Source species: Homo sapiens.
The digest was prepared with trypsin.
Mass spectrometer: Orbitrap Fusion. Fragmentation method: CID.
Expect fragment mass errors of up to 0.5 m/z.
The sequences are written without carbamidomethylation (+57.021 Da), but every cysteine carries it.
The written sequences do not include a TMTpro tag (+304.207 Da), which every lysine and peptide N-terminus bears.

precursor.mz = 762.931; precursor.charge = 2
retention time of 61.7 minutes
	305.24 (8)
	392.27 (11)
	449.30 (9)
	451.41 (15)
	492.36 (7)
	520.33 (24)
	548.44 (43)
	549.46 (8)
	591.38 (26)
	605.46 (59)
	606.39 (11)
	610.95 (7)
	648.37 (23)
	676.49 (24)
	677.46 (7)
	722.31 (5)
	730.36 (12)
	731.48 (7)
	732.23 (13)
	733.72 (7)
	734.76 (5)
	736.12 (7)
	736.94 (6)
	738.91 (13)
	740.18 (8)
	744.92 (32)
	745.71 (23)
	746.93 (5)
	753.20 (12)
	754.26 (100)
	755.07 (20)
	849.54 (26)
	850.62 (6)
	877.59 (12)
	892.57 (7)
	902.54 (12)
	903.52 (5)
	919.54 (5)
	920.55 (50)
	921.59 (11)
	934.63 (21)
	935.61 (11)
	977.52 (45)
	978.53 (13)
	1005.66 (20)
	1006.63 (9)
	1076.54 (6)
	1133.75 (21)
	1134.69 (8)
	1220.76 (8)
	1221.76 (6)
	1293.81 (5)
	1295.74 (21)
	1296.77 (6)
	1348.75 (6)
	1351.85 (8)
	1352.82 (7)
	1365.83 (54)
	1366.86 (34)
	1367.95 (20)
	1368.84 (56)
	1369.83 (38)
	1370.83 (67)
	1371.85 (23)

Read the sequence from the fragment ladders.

Taking the precursor at m/z 762.931 with its charge of 2+, we get a neutral mass of 1523.847 Da.

Beginning at water plus a proton (19.018), read the y ions from the C-terminus:
y1 451.41: +432.39 = K(+304.21)
y2 548.44: +97.03 = P
y3 605.46: +57.02 = G
y4 676.49: +71.03 = A
y6 877.59: +201.10 = a gap consistent with N + S
y7 934.63: +57.04 = G
y8 1005.66: +71.03 = A
y9 1076.54: +70.88 = A
y10 1133.75: +57.21 = G
How far from the last y ion to MH+? 391.10 = S with the terminal +304.21

b ladder, read from the N-terminal end, beginning with a proton (1.007):
b1 392.27: +391.26 = S with the terminal +304.21
b2 449.30: +57.03 = G
b3 520.33: +71.03 = A
b4 591.38: +71.05 = A
b5 648.37: +56.99 = G
b7 849.54: +201.17 = a gap consistent with N + S
b8 920.55: +71.01 = A
b9 977.52: +56.97 = G
What remains between the final b ion and the whole peptide (MH+, less water)? 529.32 = a gap consistent with K(+304.21) + P

Sequence with mass gaps: SGAAG[gap 201.17]AGPK.

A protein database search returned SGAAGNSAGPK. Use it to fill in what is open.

201.17 = NS (calculated 201.075)
Its calculated mass is 1523.855 Da, and the precursor gives 1523.847.

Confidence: confident, 99%
What each peak is: 451.41 = y1, 548.44 = y2, 605.46 = y3, 676.49 = y4, 877.59 = y6, 934.63 = y7, 1005.66 = y8, 1076.54 = y9, 1133.75 = y10, 392.27 = b1, 449.30 = b2, 520.33 = b3, 591.38 = b4, 648.37 = b5, 849.54 = b7, 920.55 = b8, 977.52 = b9, 902.54 = b8-H2O, 492.36 = a3, 892.57 = a8, 754.26 = precursor-H2O++, 549.46 = y2 isotope, 606.39 = y3 isotope, 677.46 = y4 isotope, 850.62 = b7 isotope, 921.59 = b8 isotope, 935.61 = y7 isotope, 978.53 = b9 isotope, 1006.63 = y8 isotope, 1134.69 = y10 isotope